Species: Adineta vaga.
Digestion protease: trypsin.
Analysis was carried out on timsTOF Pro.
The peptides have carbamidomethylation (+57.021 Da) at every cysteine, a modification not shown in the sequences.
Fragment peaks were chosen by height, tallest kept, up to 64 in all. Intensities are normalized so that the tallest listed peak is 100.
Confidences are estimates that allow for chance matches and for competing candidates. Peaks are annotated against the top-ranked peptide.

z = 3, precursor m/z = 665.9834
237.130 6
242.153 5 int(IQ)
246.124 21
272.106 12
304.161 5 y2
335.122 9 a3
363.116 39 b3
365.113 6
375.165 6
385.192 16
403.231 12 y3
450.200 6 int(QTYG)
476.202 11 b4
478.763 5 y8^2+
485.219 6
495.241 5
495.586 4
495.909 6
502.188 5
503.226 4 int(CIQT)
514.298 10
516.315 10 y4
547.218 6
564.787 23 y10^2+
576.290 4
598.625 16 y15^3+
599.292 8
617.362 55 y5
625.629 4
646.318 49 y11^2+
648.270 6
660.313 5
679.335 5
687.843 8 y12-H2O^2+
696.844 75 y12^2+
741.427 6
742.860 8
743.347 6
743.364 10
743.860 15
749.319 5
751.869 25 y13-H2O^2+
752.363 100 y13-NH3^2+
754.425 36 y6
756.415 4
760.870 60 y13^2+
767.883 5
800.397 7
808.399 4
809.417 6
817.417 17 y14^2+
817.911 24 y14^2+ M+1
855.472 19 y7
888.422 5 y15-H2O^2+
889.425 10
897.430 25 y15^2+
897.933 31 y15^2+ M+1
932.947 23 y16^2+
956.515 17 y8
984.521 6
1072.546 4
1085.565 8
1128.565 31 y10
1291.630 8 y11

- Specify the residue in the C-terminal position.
  It is arginine (R).

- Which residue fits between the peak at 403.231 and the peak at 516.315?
  gap=113.084; residue=leucine or isoleucine (L/I); residue mass=113.084

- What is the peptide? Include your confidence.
  * MACIQTYGDTTHTLVER (99%)